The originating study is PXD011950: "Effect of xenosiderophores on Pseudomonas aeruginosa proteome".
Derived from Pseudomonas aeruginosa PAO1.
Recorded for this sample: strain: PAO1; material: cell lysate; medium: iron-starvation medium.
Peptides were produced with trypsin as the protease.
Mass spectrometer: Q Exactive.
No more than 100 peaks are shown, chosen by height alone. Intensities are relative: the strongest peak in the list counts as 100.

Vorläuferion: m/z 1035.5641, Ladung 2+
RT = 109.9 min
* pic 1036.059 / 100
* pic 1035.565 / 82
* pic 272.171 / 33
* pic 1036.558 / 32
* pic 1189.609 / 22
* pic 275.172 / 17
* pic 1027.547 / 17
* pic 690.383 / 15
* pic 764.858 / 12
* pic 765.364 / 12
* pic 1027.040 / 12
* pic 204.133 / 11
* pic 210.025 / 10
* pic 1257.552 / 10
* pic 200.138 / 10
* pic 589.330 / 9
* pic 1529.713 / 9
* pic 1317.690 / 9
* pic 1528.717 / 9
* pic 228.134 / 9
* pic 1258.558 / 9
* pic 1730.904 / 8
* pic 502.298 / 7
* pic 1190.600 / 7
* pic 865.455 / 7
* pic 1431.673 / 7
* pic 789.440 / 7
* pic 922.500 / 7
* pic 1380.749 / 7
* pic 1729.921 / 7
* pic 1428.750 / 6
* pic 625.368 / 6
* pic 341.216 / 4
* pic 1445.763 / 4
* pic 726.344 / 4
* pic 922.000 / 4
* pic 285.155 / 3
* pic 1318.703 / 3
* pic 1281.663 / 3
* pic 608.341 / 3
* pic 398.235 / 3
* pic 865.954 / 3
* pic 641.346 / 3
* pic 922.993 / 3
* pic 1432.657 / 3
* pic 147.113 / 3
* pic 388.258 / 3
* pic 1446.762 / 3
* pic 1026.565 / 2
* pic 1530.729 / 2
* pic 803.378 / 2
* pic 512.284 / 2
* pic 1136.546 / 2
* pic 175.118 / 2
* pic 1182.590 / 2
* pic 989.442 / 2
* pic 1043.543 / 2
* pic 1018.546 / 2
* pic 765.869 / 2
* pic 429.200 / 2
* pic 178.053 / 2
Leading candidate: NLLGNLQKGDEVVTSGGIAGK
Reliability: near certain
PTMs: none
Molecular formula: C88H152N26O31
Mass error: +0.9 ppm
Explained intensity: 74%
Bond coverage: 16 of 20
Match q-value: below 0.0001
Protein match: Sec translocon accessory complex subunit YajC (PA3822, Q9HXI0)
Protein's organism: Pseudomonas aeruginosa
Assigned peaks: 147.113 [y(1)+], 200.138 [a(2)+], 204.133 [y(2)+], 228.134 [b(2)+], 275.172 [y(3)+], 285.155 [internal LGN], 341.216 [b(3)+], 388.258 [y(4)+], 398.235 [b(4)+], 502.298 [y(6)+], 512.284 [b(5)+], 589.330 [y(7)+], 608.341 [b(6)-NH3+], 625.368 [b(6)+], 641.346 [b(12)++], 690.383 [y(8)+], 789.440 [y(9)+], 865.455 [y(18)++], 865.954 [y(18)++ iso1], 922.000 [y(19)++], 922.500 [y(19)++ iso1], 1026.565 [p-H2O++], 1027.040 [p-NH3++], 1027.547 [p-NH3++ iso1], 1035.565 [p++], 1036.059 [p++ iso1], 1036.558 [p++ iso2], 1182.590 [b(11)+], 1189.609 [y(13)+], 1281.663 [b(12)+], 1317.690 [y(14)+], 1318.703 [y(14)+ iso1], 1380.749 [b(13)+], 1428.750 [y(15)-NH3+], 1445.763 [y(15)+], 1446.762 [y(15)+ iso1], 1729.921 [y(18)+]